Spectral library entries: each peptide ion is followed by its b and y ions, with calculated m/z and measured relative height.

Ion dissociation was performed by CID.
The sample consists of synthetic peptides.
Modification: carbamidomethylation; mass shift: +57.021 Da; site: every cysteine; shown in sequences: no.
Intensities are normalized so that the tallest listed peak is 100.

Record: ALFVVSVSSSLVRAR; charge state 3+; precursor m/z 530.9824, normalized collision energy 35
175.119	1	y1
185.128	6	b2
332.197	7	b3
351.224	1	y6^2
394.741	3	y7^2
431.265	10	b4
438.257	4	y8^2
487.791	6	y9^2
580.841	33	y11^2
617.366	3	b6
630.375	26	y12^2
703.909	100	y13^2

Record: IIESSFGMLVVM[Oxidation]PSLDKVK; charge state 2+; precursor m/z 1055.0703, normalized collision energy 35
374.276	10	y3
489.303	5	y4
622.868	10	y11^2
689.419	5	y6
734.372	14	b7
786.472	95	y7
790.433	5	y14^2
833.949	10	y15^2
865.412	14	b8
877.465	38	y16^2
932.483	14	b17^2
933.507	71	y8
941.986	43	y17^2
978.496	19	b9
982.018	5	b18^2
1032.576	100	y9
1077.565	24	b10
1131.644	62	y10
1176.633	19	b11
1244.728	43	y11
1323.669	19	b12
1375.769	14	y12
1432.790	43	y13
1579.859	14	y14
1963.028	5	b18

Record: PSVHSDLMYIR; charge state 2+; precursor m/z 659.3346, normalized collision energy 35
284.160	9	b3
288.203	7	y2
368.685	2	b7^2
421.219	17	b4
434.205	3	b8^2
451.266	12	y3
508.251	21	b5
517.758	66	y8^2
567.292	40	y9^2
572.279	3	b10^2
582.307	16	y4
610.808	34	y10^2
623.278	19	b6
695.391	34	y5
736.362	10	b7
810.418	31	y6
867.403	9	b8
897.450	100	y7
1030.466	7	b9
1034.509	55	y8
1133.577	7	y9
1143.550	10	b10
1220.609	19	y10